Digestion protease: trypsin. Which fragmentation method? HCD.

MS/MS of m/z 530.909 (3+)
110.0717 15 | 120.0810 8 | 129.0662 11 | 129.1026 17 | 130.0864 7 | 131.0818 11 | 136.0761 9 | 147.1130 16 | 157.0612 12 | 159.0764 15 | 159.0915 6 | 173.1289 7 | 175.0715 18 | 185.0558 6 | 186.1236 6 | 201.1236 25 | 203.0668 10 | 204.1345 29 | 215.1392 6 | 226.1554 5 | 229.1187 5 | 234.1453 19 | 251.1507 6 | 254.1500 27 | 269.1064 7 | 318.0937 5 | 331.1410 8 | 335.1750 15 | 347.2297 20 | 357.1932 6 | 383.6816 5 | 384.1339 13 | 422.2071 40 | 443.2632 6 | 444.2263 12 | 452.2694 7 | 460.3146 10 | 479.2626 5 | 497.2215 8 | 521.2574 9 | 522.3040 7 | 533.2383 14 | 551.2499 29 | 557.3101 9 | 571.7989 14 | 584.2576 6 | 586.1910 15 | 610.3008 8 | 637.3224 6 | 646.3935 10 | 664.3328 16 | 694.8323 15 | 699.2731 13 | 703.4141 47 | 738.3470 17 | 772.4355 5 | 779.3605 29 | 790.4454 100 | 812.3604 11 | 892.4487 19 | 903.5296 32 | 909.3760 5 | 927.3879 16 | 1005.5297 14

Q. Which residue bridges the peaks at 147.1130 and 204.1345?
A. Subtraction gives 57.0215, which matches the residue mass of glycine (G) (57.0215).

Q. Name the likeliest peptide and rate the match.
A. N[Deamidated]SDMHLLDLESMGK
Reliability: confident
Runners-up: none in contention

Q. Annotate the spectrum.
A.
mz,ion
110.0717,imm(H)
129.1026,y1-H2O
130.0864,y1-NH3
147.1130,y1
175.0715,a2
185.0558,b2-H2O
186.1236,y2-H2O
201.1236,LD-CO internal
203.0668,b2
204.1345,y2
229.1187,LD internal
251.1507,HL internal
269.1064,MH internal
318.0937,b3
335.1750,y3
384.1339,DMH internal
422.2071,y4
479.2626,HLLD internal
497.2215,DMHL internal
533.2383,y5-H2O
551.2499,y5
571.7989,y10²⁺
586.1910,b5
637.3224,y11²⁺
664.3328,y6
694.8323,y12²⁺
699.2731,b6
738.3470,y13²⁺
779.3605,y7
812.3604,b7
892.4487,y8
909.3760,b8-H2O
927.3879,b8
1005.5297,y9

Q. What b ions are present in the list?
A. b2, b3, b5, b6, b7 and b8.

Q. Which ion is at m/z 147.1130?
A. mz=147.1130; ion=y1; description=the last residue (K), charge 1+

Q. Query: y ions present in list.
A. y1, y2, y3, y4, y5, y6, y7, y8, y9, y10, y11, y12 and y13.

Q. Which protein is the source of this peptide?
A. Rab GTPase-activating protein 1 (RABGAP1, Q9Y3P9), residues 359 to 372.